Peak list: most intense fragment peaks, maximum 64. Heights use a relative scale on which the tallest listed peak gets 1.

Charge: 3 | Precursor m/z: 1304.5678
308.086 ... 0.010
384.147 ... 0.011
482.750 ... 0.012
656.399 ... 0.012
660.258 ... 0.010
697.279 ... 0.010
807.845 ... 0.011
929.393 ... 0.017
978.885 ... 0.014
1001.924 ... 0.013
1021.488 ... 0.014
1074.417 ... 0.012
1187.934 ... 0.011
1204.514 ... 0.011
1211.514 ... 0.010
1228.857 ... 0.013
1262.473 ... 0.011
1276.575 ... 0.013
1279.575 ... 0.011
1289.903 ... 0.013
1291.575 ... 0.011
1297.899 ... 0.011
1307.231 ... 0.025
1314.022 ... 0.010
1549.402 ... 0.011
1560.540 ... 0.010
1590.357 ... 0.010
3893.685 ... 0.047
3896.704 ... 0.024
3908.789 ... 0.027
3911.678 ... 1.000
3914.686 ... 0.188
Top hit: IDEPNTPYHNMIGDDEDAYSDSEGNEVM[Oxidation]TPDILAK
Est. probability: 0.30
Other contenders: IDEPNTPYHNM[Oxidation]IGDDEDAYSDSEGNEVMTPDILAK 0.25
Neutral mass: 3910.682 Da
Fragment annotation for the first candidate:
mz,ion
656.399,y6
978.885,b17++
1291.575,y24-H2O++
3911.678,precursor

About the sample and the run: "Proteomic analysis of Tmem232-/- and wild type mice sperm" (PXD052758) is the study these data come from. Species sampled: Mus musculus. Sample conditions: material: sperm from caudal epididymis; time: 8 weeks old; multiplexed genotypes: Tmem232 knockout and wild type. Protein digestion was performed with trypsin. Measurements were performed with timsTOF Pro as the instrument. Fragments with a clear isotope pattern were recalculated as singly charged ions.